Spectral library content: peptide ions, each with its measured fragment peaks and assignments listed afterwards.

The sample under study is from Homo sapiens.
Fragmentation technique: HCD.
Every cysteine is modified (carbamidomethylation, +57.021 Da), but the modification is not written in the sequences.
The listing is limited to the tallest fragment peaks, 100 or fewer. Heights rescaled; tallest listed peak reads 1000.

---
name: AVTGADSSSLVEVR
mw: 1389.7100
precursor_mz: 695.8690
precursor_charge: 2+
peakList:
- [991.515, 1000, "y_9"]
- [876.487, 812, "y_8"]
- [1119.575, 791, "y_11"]
- [1220.625, 734, "y_12"]
- [143.119, 565, "a_2"]
- [789.454, 548, "y_7"]
- [171.114, 517, "b_2"]
- [702.422, 413, "y_6"]
- [1062.552, 364, "y_10"]
- [159.078, 331, "int TG"]
- [274.190, 316, "y_2"]
- [403.234, 302, "y_3"]
- [345.143, 275, "int TGAD"]
- [502.303, 260, "y_4"]
- [230.116, 213, "int TGA"]
- [615.388, 202, "y_5"]
- [175.121, 193, "y_1"]
- [272.163, 158, "b_3"]
- [610.815, 138, "y_12++"]
- [301.155, 128]
- [601.810, 108, "y_12-H2O++"]
- [311.175, 95, "b_4-H2O"]
- [497.201, 85]
- [686.870, 75, "precursor-H2O++"]
- [973.500, 66, "y_9-H2O"]
- [329.184, 66, "b_4"]
- [400.224, 64, "b_5"]
- [215.141, 63]
- [432.177, 63]
- [966.545, 60]
- [131.083, 58, "int TG-CO"]
- [382.214, 57, "b_5-H2O"]
- [414.163, 55]
- [372.225, 54, "a_5"]
- [185.094, 51]
- [201.125, 49, "int VT"]
- [1202.623, 49, "y_12-H2O"]
- [244.095, 49, "int GAD"]
- [858.477, 49, "y_8-H2O"]
- [227.140, 48]
- [974.491, 46, "y_9-NH3"]
- [187.146, 45]
- [589.854, 42]
- [538.142, 42]
- [1079.639, 42]
- [641.403, 41]
- [284.012, 41]
- [327.133, 40]
- [651.336, 38]
- [592.804, 37]
- [212.105, 35, "int TGA-H2O"]
- [840.466, 34]
- [257.163, 32, "y_2-NH3"]
- [197.130, 30]
- [1101.567, 29, "y_11-H2O"]
- [254.152, 29, "b_3-H2O"]
- [268.132, 28]
- [314.209, 28]
- [515.252, 28, "b_6"]
- [483.187, 28]
- [496.993, 28]
- [285.158, 27]
- [283.142, 27]
- [158.094, 27, "y_1-NH3"]
- [134.995, 27]
- [771.442, 26, "y_7-H2O"]
- [865.501, 26]
- [176.104, 26]
- [478.978, 26]
- [283.178, 26]
- [258.148, 21, "int VTG"]
- [301.187, 18, "a_4"]
- [240.137, 16, "int VTG-H2O"]
- [355.199, 16]
- [740.336, 16]
- [129.067, 16, "int GA"]
- [871.417, 16, "b_10-H2O"]
- [477.245, 15]
- [110.072, 15]
- [1203.604, 15, "y_12-NH3"]
- [368.195, 15]
- [331.130, 15, "int GADS"]
- [203.068, 15, "int DS"]
- [169.099, 15]
- [677.858, 14]
- [521.993, 14]
- [1044.539, 14, "y_10-H2O"]
- [354.216, 14]
- [522.775, 14, "y_10-H2O++"]
- [274.105, 14, "int ADS"]
- [1102.551, 14, "y_11-NH3"]
- [818.396, 14]
- [501.195, 14]
- [1176.600, 14]
- [1178.717, 14]
- [800.388, 13]
- [187.073, 13, "int AD"]
- [955.491, 13]
- [719.331, 13]
- [396.154, 13]
Reliability: 0.99